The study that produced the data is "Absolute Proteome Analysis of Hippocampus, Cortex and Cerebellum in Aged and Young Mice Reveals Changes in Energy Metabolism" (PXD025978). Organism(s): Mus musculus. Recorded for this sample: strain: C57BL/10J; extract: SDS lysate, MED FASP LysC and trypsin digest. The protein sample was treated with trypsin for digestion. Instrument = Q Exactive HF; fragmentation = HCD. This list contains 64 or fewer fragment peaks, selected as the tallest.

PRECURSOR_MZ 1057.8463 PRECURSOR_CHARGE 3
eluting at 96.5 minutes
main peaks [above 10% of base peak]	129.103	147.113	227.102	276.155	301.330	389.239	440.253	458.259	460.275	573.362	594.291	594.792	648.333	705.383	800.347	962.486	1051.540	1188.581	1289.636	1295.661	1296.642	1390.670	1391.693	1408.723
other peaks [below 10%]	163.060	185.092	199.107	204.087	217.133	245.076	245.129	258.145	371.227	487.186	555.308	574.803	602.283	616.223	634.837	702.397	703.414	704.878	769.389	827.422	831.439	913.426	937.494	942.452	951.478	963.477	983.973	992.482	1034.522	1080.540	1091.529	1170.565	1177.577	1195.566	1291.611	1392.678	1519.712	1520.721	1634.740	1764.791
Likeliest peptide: KLESPPPSTNPFLEDETTPEMEELALEK - almost certain
Explained intensity: 76% | Bonds covered: 22 of 27 | Protein: Vacuolar protein sorting-associated protein 53 homolog (Vps53, Q8CCB4) | Protein positions: 374-401 | Neutral mass: 3170.517 Da | Residues whose order the peaks leave open: K1-E3, P6-T9
Assigned peaks: 129.10 [y1-H2O], 147.11 [y1], 185.09 [SP internal], 199.11 [TP internal], 217.13 [PF-CO internal], 227.10 [PE internal], 245.08 [ED internal], 245.13 [PF internal], 258.15 [y2-H2O], 276.16 [y2], 371.23 [b3], 389.24 [y3], 440.25 [b4-H2O], 458.26 [b4], 460.28 [y4], 487.19 [PEME internal], 555.31 [b5], 573.36 [y5], 574.80 [b11²⁺], 594.79 [y10²⁺], 602.28 [PFLED internal], 616.22 [PEMEE internal], 648.33 [b12²⁺], 702.40 [y6], 704.88 [b13²⁺], 769.39 [b14²⁺], 831.44 [y7], 937.49 [b9], 962.49 [y8], 983.97 [b18-NH3²⁺], 992.48 [b18²⁺], 1034.52 [b10-NH3], 1051.54 [b10], 1091.53 [y9], 1170.57 [y10-H2O], 1188.58 [y10], 1289.64 [y11], 1295.66 [b12], 1390.67 [y12], 1391.69 [b13-NH3], 1408.72 [b13], 1519.71 [y13], 1520.72 [y13 isotope], 1634.74 [y14]